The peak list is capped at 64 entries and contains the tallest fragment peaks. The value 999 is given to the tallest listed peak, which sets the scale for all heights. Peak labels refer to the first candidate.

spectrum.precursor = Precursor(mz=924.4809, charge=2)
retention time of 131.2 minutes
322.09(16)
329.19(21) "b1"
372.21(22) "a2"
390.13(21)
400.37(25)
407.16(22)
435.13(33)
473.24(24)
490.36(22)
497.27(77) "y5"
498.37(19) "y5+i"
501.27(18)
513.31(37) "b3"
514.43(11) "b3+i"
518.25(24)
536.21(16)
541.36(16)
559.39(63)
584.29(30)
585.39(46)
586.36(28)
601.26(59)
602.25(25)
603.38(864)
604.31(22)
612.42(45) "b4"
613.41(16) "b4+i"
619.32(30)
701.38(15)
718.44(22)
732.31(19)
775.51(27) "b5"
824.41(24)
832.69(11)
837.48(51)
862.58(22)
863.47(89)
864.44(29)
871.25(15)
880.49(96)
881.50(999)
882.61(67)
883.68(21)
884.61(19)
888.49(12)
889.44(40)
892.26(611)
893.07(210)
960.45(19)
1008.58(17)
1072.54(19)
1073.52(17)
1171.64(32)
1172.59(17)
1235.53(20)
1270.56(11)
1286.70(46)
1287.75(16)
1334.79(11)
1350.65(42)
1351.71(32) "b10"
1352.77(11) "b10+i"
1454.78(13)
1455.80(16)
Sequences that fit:
1. (+229.16)-VALVYGQM(+15.99)N(+0.98)EPPGAR (confidence 70%)
Observed mass: 1846.947 Da

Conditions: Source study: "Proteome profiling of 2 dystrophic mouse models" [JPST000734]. Taxon: Mus musculus. Peptides were generated by digestion with trypsin. Measured on Q Exactive (CID). Fragments were measured at unit resolution, so match them within 0.5 m/z.